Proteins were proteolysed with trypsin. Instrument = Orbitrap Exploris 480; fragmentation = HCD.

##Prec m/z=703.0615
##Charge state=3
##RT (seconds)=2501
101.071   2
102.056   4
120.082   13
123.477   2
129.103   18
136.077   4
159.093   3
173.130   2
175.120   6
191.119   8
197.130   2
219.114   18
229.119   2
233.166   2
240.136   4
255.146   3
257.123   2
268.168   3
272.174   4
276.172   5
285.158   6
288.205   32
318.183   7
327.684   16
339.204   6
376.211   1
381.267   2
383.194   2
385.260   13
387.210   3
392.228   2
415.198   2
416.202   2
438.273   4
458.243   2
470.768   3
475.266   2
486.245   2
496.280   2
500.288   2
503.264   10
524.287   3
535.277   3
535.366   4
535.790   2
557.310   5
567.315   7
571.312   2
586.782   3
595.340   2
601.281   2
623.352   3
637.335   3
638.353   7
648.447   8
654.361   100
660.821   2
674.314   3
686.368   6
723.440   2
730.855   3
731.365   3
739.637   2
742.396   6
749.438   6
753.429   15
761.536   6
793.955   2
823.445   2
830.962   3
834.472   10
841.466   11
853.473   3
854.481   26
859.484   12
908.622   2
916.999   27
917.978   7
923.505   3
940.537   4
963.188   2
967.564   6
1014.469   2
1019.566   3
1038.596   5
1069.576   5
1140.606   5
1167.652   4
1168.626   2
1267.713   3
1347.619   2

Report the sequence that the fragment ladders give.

A precursor at m/z 703.0615 with charge 3+ means a neutral mass of 2106.163 Da.

y series, reading in from the C-terminus, initial value water plus a proton (19.018):
y1 175.120: +156.102 = R
y2 272.174: +97.054 = P
y3 385.260: +113.086 = L/I
y4 500.288: +115.028 = D
y5 557.310: +57.022 = G
y6 654.361: +97.051 = P
y7 753.429: +99.068 = V
y8 854.481: +101.052 = T
y9 967.564: +113.083 = L/I
y10 1038.596: +71.032 = A
y11 1167.652: +129.056 = E
What remains between the final y ion and the whole peptide (MH+)? 939.52 = residues not identified by this step

From the N-terminus, the b series, with one proton (1.007) as its origin:
b2 219.114: +218.107 = possibly A + F (order not shown)
b3 318.183: +99.069 = V
b5 503.264: +185.081 = possibly A + N, or G + Q (order not shown)
b(n) 742.396: +239.132 = residues not identified by this step
b(n) 841.466: +99.070 = V
b(n) 940.537: +99.071 = V
b(n) 1069.576: +129.039 = E
b(n) 1140.606: +71.030 = A

Reading, N- to C-terminus: <218.107>V<185.081><239.132>VVEALTVPGDLPR (unresolved stretches are given as masses). L stands for leucine or isoleucine, which have the same mass.

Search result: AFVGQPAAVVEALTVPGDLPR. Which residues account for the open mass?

AF weighs 218.106, for the gap of 218.107.
GQ weighs 185.080, for the gap of 185.081.
PAA weighs 239.127, for the gap of 239.132.
Peptide mass: 2106.147 Da (calculated).

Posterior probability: 99%
Peak assignments: [(175.12, "y1+ +R"), (272.17, "y2+ +P"), (385.26, "y3+ +L"), (500.29, "y4+ +D"), (557.31, "y5+ +G"), (654.36, "y6+ +P"), (327.68, "y6++"), (753.43, "y7+ +V"), (854.48, "y8+ +T"), (967.56, "y9+ +L"), (1038.60, "y10+ +A"), (1167.65, "y11+ +E"), (219.11, "b2+ +AF"), (318.18, "b3+ +V"), (503.26, "b5+ +GQ"), (742.40, "b8+ +PAA"), (841.47, "b9+ +V"), (940.54, "b10+ +V"), (1069.58, "b11+ +E"), (1140.61, "b12+ +A"), (255.15, "y2-NH3+"), (637.34, "y6-NH3+"), (793.96, "y16-H2O++"), (486.25, "b5-NH3+"), (823.45, "b9-H2O+"), (923.51, "b10-NH3+"), (191.12, "a2+"), (197.13, "int VP"), (229.12, "int VE"), (240.14, "int PAA"), (285.16, "int VGQ"), (339.20, "int PAAV"), (383.19, "int PGDL"), (438.27, "int PAAVV"), (567.32, "int PAAVVE"), (101.07, "imm Q"), (102.06, "imm E"), (120.08, "imm F")]